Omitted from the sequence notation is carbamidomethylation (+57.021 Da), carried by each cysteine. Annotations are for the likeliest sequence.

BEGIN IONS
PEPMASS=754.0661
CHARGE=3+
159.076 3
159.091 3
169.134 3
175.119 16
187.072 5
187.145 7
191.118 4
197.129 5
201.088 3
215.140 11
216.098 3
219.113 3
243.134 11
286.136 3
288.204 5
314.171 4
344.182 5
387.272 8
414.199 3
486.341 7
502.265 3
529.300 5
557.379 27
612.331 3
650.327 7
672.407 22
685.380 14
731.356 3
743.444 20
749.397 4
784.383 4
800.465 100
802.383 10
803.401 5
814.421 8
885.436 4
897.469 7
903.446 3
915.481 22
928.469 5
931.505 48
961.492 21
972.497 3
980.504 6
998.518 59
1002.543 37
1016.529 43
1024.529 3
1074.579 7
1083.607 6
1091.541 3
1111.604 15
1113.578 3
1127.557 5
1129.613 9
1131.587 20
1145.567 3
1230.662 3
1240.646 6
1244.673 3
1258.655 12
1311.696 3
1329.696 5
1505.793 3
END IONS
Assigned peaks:
ion	m/z
y8	800.465
b10-H2O	998.518
y9	931.505
b10	1016.529
y10	1002.543
y5	557.379
y6	672.407
b9	915.481
y7	743.444
y11	1131.587
y1	175.119
b11-H2O	1111.604
b12	1258.655
int. LT	215.140
int. LE	243.134
b11	1129.613
y3	387.272
b9-H2O	897.469
y4	486.341
int. LT-CO	187.145
b12-H2O	1240.646
int. TLE	344.182
b19-H2O++	928.469
y2	288.204
int. LT-H2O	197.129
b2	187.072
b13	1329.696
int. LEA	314.171
b8-H2O	784.383
b7	731.356
y12	1244.673
y11-H2O	1113.578
a2	159.076
int. EA	201.088
a12	1230.662
Leading candidate: GESLKDTALTLEAMGADAVVIR
Confidence: 99%
PTMs: none
Calculated monoisotopic mass: 2259.1780 Da
Mass error: -0.7 ppm
Matched intensity: 79%
Cleavages seen: 15 of 21
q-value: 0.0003
Observed mass: 2259.176 Da

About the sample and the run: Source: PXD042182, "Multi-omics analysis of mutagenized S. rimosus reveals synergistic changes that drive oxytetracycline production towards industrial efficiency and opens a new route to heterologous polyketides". Origin (species): Streptomyces rimosus subsp. rimosus. Enzyme: trypsin. Spectrometer: Q Exactive HF. Fragments with a clear isotope pattern were recalculated as singly charged ions.